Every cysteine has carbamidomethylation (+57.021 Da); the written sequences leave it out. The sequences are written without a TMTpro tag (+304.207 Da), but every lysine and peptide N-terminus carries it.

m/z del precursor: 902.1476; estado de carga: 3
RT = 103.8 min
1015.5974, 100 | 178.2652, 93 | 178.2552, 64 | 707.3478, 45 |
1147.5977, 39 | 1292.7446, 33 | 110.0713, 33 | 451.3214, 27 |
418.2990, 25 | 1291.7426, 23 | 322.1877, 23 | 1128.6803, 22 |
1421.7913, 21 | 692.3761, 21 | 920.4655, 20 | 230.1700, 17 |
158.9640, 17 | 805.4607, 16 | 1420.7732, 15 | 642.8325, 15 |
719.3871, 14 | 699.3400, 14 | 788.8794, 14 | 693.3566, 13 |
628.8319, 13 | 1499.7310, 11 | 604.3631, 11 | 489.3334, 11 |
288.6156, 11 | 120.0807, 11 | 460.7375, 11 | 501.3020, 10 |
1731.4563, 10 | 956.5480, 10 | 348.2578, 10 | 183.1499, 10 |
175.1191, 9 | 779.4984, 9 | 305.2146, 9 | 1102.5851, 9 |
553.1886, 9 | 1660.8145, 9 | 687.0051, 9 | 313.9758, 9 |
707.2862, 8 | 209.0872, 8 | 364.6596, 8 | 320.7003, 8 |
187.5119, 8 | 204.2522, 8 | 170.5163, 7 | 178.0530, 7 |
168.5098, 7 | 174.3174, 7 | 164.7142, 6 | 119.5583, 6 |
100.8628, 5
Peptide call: IAN[Deamidated]DNSLNHEYLPILGLAEFR
How sure: 99%
Formula: C116[13C]7H191N29[15N]2O37
Calculated monoisotopic mass: 2703.4193 Da
Share of listed intensity explained: 50%
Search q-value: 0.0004
Organism: Mus musculus
Annotation: 110.0713 -> Imm-H | 120.0807 -> Imm-F | 175.1191 -> y1 | 305.2146 -> tag ion | 322.1877 -> y2 | 418.2990 -> b1 | 489.3334 -> b2 | 604.3631 -> b3 | 642.8325 -> b9++ | 692.3761 -> y6 | 707.3478 -> b10++ | 719.3871 -> b4 | 788.8794 -> b11++ | 805.4607 -> y7 | 920.4655 -> b6 | 1015.5974 -> y9 | 1128.6803 -> y10 | 1147.5977 -> b8 | 1291.7426 -> y11 | 1292.7446 -> y11 isotope | 1420.7732 -> y12

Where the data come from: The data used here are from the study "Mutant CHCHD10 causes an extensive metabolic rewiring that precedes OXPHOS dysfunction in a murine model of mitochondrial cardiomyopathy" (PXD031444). In terms of species, the sample is from Mus musculus. The sample: material: heart. The protease here was trypsin. Spectra were acquired by HCD fragmentation; the instrument was Orbitrap Fusion Lumos.